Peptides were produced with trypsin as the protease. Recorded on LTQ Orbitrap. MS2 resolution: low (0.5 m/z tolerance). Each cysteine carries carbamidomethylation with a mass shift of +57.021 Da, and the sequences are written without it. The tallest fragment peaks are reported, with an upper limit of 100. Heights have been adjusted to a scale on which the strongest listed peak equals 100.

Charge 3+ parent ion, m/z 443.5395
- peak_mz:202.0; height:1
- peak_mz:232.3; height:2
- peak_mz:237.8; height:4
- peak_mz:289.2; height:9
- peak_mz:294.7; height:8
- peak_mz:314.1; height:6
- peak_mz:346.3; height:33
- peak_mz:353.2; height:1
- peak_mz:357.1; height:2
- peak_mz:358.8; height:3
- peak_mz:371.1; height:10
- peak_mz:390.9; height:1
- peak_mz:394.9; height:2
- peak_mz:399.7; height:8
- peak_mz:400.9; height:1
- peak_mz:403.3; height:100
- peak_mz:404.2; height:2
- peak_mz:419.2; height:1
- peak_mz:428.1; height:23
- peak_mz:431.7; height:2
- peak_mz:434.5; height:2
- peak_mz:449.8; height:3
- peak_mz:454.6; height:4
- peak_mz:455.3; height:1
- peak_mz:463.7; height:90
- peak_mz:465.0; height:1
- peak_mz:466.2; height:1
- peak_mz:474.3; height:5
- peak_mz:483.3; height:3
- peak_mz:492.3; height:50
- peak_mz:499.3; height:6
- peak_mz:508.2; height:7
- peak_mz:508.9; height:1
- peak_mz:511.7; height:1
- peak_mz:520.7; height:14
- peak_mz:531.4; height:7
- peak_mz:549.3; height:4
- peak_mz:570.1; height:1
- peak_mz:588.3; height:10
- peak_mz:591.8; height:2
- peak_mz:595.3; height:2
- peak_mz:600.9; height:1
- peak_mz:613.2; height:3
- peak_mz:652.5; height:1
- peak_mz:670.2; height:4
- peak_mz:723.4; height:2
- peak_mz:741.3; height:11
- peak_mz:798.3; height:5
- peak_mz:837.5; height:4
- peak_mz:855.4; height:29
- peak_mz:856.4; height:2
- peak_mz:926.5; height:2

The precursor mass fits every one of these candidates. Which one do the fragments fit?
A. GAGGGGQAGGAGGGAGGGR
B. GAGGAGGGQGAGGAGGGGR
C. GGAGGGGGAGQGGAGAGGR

(B)

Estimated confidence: 99%
Peaks accounted for:
237.8	y6(2+)
289.2	y3
294.7	y8(2+)
314.1	b5
346.3	y4
358.8	y10(2+)
371.1	b6 or b11(2+)
399.7	b12(2+)
403.3	y5
404.2	y5 iso1
428.1	b7 or b13(2+)
463.7	b14(2+)
474.3	y6
483.3	b15-H2O(2+)
492.3	b15(2+)
508.2	y14(2+)
520.7	b16(2+)
531.4	y7
549.3	b17(2+)
588.3	y8
613.2	b9
670.2	b10
741.3	b11
798.3	b12
855.4	b13
856.4	b13 iso1